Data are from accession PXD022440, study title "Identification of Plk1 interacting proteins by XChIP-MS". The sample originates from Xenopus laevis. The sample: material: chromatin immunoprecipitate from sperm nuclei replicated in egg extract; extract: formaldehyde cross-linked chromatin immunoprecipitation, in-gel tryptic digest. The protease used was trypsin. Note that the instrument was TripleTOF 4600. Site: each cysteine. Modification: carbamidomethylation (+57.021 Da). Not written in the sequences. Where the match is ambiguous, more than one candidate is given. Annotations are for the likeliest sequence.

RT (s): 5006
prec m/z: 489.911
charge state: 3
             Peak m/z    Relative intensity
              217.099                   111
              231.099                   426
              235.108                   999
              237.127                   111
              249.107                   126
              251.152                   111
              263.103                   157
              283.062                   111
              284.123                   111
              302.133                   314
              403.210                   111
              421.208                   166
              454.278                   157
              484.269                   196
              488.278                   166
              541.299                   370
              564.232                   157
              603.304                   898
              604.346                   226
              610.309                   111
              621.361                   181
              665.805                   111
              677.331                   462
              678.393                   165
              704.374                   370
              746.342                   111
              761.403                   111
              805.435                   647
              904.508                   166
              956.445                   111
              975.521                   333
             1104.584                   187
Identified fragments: 454.28 -> y4, 541.30 -> y5 +S, 704.37 -> y6 +Y, 805.44 -> y7 +T, 403.21 -> y7^2+, 975.52 -> y9 +AV, 1104.58 -> y10 +E, 603.30 -> y11^2+ +T, 263.10 -> b2 +DF, 564.23 -> b5 +TEA, 746.34 -> b7-H2O, 235.11 -> a2, 231.10 -> internal TE, 251.15 -> internal LH, 284.12 -> internal TEA-H2O, 302.13 -> internal TEA, 421.21 -> internal YSGL
First choice: DFTEAVTYSGLHK (very strong, 99%)
Molecular formula: C66H98N16O22; Monoisotopic mass: 1466.7042 Da; Matched intensity: 70%; Bond coverage: 8 of 12; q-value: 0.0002; Species: Xenopus laevis